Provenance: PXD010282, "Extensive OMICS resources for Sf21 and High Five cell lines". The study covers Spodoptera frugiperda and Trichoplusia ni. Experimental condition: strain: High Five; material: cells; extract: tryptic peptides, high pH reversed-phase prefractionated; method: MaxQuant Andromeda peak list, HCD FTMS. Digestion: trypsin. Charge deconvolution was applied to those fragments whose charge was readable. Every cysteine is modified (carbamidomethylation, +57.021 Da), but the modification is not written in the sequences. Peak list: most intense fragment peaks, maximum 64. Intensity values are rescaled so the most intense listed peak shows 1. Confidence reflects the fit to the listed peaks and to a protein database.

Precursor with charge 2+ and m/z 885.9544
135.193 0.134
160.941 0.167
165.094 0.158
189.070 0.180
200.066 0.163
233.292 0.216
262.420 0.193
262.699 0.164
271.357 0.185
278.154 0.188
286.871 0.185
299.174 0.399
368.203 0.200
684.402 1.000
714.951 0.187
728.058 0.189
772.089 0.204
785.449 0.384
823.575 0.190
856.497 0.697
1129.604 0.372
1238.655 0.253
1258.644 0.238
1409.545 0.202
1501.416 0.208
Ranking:
1. GIQVDESWATPAQQLK: 0.90
Mods: none
Intensity explained: 46%
Bond coverage: 6 of 15
Taxon: Trichoplusia ni
Precursor neutral mass: 1769.894 Da
Residues whose order the peaks leave open: G1-Q3, V4-D5, S7-W8, P11-K16
Peak identities:
* 684.402 = y6
* 785.449 = y7
* 856.497 = y8
* 1129.604 = y10
* 1258.644 = y11
* 299.174 = b3